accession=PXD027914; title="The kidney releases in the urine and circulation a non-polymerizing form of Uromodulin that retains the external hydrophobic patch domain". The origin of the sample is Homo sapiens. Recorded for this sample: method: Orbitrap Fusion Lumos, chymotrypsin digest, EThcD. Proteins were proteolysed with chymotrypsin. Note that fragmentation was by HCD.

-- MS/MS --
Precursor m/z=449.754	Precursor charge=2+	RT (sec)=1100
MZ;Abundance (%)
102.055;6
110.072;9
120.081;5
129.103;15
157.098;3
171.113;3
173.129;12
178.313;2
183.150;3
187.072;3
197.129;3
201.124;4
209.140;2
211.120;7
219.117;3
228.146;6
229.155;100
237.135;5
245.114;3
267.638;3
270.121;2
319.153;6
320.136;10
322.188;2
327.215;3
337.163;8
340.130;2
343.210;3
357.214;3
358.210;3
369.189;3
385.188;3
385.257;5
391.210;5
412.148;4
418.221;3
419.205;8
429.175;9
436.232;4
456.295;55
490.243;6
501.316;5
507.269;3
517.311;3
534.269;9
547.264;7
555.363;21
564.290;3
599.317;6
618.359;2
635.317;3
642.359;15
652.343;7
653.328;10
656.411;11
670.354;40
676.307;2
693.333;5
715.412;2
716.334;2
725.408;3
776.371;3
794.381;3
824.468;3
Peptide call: KLDQGGAPL
Confidence: 0.55
Explained peaks: y2 229.155; b3 357.214; b6 599.317; a7 642.359; b7-H2O 652.343; b7-NH3 653.328; b7 670.354